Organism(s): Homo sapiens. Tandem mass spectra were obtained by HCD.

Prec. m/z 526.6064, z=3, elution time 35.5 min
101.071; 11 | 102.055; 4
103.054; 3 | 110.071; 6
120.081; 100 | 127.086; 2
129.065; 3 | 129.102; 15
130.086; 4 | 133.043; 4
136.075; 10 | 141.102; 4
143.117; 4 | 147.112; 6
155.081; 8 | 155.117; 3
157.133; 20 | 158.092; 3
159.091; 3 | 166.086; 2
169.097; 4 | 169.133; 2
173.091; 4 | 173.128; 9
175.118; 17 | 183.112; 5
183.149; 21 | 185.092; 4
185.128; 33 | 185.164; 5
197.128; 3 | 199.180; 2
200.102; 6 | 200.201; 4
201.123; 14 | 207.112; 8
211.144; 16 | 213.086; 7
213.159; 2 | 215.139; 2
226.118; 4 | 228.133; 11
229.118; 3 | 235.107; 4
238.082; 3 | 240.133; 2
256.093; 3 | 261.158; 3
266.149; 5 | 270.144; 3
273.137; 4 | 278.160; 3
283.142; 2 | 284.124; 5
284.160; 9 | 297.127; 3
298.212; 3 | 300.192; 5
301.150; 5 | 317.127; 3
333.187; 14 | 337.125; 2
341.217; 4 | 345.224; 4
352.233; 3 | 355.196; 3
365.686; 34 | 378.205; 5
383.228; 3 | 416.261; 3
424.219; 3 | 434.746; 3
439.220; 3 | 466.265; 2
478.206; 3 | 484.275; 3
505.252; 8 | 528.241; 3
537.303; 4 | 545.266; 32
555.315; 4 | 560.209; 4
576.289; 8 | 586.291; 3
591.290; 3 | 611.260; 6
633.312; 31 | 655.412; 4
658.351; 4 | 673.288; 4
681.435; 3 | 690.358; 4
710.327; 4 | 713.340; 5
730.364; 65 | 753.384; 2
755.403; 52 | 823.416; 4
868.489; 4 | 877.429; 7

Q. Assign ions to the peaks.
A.
- y_1 +R, 175.118
- y_3 +GL, 345.224
- y_4 +C(+57.02), 505.252
- y_5 +A, 576.289
- y_6 +G, 633.312
- y_7 +P, 730.364
- y_7++, 365.686
- y_8 +F, 877.429
- y_8++, 439.220
- b_2 +LS, 201.123
- y_1-NH3, 158.092
- y_7-NH3, 713.340
- b_2-H2O, 183.112
- b_3-H2O, 284.160
- b_4-H2O, 383.228
- b_5-H2O, 484.275
- b_6-H2O, 555.315
- a_2, 173.128
- internal PG-CO, 127.086
- internal GA, 129.065
- internal PG, 155.081
- internal TA, 173.091
- internal AQ, 200.102
- internal PGA, 226.118
- internal TAQ, 301.150
- immonium Q, 101.071
- immonium F, 120.081
- immonium C(cam), 133.043

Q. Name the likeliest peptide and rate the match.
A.
  LSTVTAQFPGAC(+57.02)GLR - 99%

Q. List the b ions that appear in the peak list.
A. b2.

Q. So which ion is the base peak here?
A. The peak at m/z 120.081 is assigned to immonium F, which represents the immonium ion of phenylalanine.